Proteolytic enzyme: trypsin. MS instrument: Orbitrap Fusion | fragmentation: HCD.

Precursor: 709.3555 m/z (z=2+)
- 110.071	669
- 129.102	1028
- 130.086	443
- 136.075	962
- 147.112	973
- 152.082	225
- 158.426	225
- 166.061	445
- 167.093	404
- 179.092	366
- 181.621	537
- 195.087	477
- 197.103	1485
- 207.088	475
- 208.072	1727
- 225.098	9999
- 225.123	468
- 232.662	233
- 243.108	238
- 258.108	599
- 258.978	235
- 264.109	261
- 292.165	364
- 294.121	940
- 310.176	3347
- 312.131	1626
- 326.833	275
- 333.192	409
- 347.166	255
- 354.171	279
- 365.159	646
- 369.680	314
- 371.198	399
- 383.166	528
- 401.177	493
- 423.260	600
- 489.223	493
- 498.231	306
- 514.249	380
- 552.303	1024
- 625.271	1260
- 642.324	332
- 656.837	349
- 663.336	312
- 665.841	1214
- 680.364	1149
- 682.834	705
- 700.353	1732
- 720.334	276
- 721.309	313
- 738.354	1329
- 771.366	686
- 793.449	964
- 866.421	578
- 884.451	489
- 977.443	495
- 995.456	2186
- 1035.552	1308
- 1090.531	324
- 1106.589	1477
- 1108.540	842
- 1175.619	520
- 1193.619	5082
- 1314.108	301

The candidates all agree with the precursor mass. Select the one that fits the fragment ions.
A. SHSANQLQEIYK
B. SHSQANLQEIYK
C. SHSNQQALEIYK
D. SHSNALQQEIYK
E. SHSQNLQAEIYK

SHSANQLQEIYK (A). Matched b and y ion counts: 20 for A, 18 for B, 13 for C, 16 for D and 13 for E.

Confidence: near certain, 99%
Ions assigned:
* 225.098 = b2
* 1193.619 = y10
* 310.176 = y2
* 995.456 = b9
* 700.353 = precursor-18(2+)
* 312.131 = b3
* 197.103 = a2
* 1106.589 = y9
* 738.354 = b7
* 1035.552 = y8
* 625.271 = b6
* 665.841 = y11(2+)
* 680.364 = y5
* 129.102 = y1-18
* 552.303 = y4
* 147.112 = y1
* 793.449 = y6
* 136.075 = Y immonium
* 294.121 = b3-18
* 1108.540 = b10
* 110.071 = H immonium
* 365.159 = b4-18
* 423.260 = y3
* 258.108 = int(QE)
* 866.421 = b8
* 383.166 = b4
* 1175.619 = y10-18
* 977.443 = b9-18
* 489.223 = b9-18(2+)
* 401.177 = int(SANQ)
* 207.088 = b2-18
* 130.086 = y1-17
* 292.165 = y2-18
* 656.837 = y11-18(2+)
* 1090.531 = b10-18
* 369.680 = b7(2+)
* 663.336 = y5-17
* 498.231 = b9(2+)
* 243.108 = int(NQ)